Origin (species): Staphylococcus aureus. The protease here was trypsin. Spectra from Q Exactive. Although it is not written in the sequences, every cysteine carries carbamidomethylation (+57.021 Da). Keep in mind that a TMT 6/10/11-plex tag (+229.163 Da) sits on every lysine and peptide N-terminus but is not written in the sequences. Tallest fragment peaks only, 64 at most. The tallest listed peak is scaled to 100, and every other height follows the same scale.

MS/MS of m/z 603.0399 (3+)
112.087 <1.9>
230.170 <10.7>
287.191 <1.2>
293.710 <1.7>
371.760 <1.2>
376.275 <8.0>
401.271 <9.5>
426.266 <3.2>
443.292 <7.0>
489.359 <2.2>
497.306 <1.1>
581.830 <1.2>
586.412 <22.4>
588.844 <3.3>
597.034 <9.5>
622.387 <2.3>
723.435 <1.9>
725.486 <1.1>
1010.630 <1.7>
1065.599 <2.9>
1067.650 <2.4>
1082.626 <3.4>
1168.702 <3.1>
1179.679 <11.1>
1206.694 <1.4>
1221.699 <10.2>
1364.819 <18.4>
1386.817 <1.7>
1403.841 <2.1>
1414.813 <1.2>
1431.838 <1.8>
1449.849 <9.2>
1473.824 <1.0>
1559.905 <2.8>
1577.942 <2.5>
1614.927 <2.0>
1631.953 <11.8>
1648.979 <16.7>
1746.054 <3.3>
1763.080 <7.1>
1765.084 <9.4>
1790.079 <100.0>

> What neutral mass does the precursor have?
1806.098 Da, from (m/z − 1.00728) × 3.

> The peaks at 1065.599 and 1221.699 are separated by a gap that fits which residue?
That is a gap of 156.100, so it matches arginine (R) (residue mass 156.101).

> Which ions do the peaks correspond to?
m/z 376.275: y1 +K
m/z 489.359: y2 +L
m/z 586.412: y3 +P
m/z 293.710: y3 2+
m/z 371.760: y4 2+ +R
m/z 1010.630: y7 +PGN
m/z 1067.650: y8 +G
m/z 1168.702: y9 +T
m/z 1364.819: y11 +PV
m/z 287.191: b1 +G
m/z 443.292: b2 +R
m/z 1065.599: b9
m/z 1221.699: b10 +R
m/z 1431.838: b12 +PL
m/z 725.486: y4-NH3
m/z 497.306: y7-NH3 2+
m/z 426.266: b2-NH3
m/z 622.387: b4-NH3
m/z 723.435: b5-NH3
m/z 1414.813: b12-NH3
m/z 1403.841: a12
m/z 597.034: precursor-H2O 3+
m/z 112.087: immonium R-NH3
m/z 230.170: cleaved tag

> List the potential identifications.
GRPVTGPGNRPLK
Est. probability: 99%

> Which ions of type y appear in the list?
y1, y2, y3, y4, y7, y8, y9 and y11.

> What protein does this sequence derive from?
DNA-directed RNA polymerase subunit beta' (rpoC, P0C1T4), residues 302 to 314 (not unique: other genes encoding it, 1).